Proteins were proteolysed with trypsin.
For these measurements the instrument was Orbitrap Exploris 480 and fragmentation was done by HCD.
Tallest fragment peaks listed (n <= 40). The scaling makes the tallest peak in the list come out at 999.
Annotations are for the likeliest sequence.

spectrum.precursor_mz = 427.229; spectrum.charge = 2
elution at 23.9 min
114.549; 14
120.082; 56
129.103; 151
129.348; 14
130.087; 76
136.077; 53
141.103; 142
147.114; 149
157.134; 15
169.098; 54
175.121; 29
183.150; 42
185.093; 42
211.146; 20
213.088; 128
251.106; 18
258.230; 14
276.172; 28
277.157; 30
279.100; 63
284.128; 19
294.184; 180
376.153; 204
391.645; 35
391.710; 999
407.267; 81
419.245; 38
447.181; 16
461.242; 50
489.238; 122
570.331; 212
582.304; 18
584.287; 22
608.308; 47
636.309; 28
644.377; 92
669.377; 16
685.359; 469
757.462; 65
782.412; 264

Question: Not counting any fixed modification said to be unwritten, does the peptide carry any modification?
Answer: No, nothing to report.

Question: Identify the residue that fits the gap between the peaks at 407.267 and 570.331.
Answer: The difference is 163.064, which corresponds to tyrosine (Y), residue mass 163.063.

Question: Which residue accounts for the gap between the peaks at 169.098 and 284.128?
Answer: The observed gap, 115.030, agrees with the residue mass of aspartate (D), 115.027.

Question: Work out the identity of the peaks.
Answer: y1 = 147.114, y2 = 294.184, y3 = 407.267, y4 = 570.331, y5 = 685.359, y6 = 782.412, y6++ = 391.710, b2 = 169.098, b3 = 284.128, y1-H2O = 129.103, y1-NH3 = 130.087, y2-H2O = 276.172, y2-NH3 = 277.157, a2 = 141.103, internal PD-CO = 185.093, internal PD = 213.088, internal DY-CO = 251.106, internal DY = 279.100, internal PDY = 376.153, internal PDYL = 489.238, internal PDYLF = 636.309, F immonium = 120.082, Y immonium = 136.077

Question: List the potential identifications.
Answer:
#1 APDYLFK [high]